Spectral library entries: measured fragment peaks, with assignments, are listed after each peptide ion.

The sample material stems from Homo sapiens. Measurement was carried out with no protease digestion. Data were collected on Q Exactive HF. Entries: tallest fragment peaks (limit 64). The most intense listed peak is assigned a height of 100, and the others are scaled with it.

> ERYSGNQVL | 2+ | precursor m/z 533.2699
74.097	5	?
83.678	8	?
83.690	16	?
84.045	22	imm E-H2O
84.081	17	?
86.097	67	imm L/I
87.056	8	imm N
88.040	4	?
89.061	12	?
90.092	5	?
99.045	5	?
101.072	18	imm Q
102.055	14	a1+
110.072	5	?
117.019	6	?
129.066	4	?
129.103	33	?
130.744	8	?
130.757	20	?
130.767	9	?
132.102	41	y1+
133.086	10	?
136.076	12	imm Y
173.082	7	?
173.129	19	?
177.112	4	?
182.082	6	?
183.113	6	?
197.129	4	?
201.124	7	?
209.131	6	?
219.135	4	?
225.043	5	?
226.083	7	?
231.171	12	y2+
243.135	16	?
265.105	14	?
286.153	5	b2+
291.121	7	?
298.140	4	?
418.188	4	b7++
442.205	17	?
515.146	4	?
515.205	7	?
518.236	6	b4-H2O+
523.025	6	?
539.259	12	?
575.257	10	b5-H2O+
593.269	13	b5+
662.049	4	?
679.351	6	?
689.299	5	b6-H2O+
700.285	5	?
707.304	30	b6+
724.337	8	?
749.338	5	?
758.494	4	?
805.327	7	?
807.377	32	a7+
817.363	5	b7-H2O+
818.342	5	b7-NH3+
835.371	100	b7+
906.449	7	a8+
934.442	9	b8+
Estimated probability: 0.98

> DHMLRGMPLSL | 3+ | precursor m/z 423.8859
88.076	8	?
100.113	13	?
104.053	6	imm M
105.166	6	?
109.066	6	?
111.045	5	?
111.480	3	?
115.087	5	?
116.071	4	?
124.084	4	?
130.734	5	?
130.749	8	?
130.758	27	?
130.772	11	?
130.785	5	?
132.102	100	y1+
136.076	5	?
148.599	3	?
155.118	7	?
159.306	6	?
162.161	4	?
173.129	21	?
179.106	4	?
183.150	12	int PL-CO
189.090	4	?
201.124	9	y2-H2O+
209.221	7	?
209.230	4	?
211.145	4	int PL
219.134	60	y2+
225.098	7	a2+
236.067	9	?
245.154	7	?
253.094	35	b2+
260.837	4	?
280.166	8	int PLS-H2O
298.176	5	int PLS
331.121	4	?
378.133	4	?
378.162	5	?
384.134	7	b3+
388.184	9	?
389.162	6	?
396.223	5	?
406.159	9	?
406.193	5	?
406.229	6	?
407.169	4	?
441.847	5	?
447.347	4	?
469.718	7	b8++
523.031	11	?
525.493	5	?
568.400	5	?
771.431	5	?
774.150	5	?
797.372	5	?
813.386	23	a7+
841.382	93	b7+
843.377	10	?
868.446	9	?
879.770	6	?
1209.344	6	?
1230.920	7	?
Estimated probability: 0.99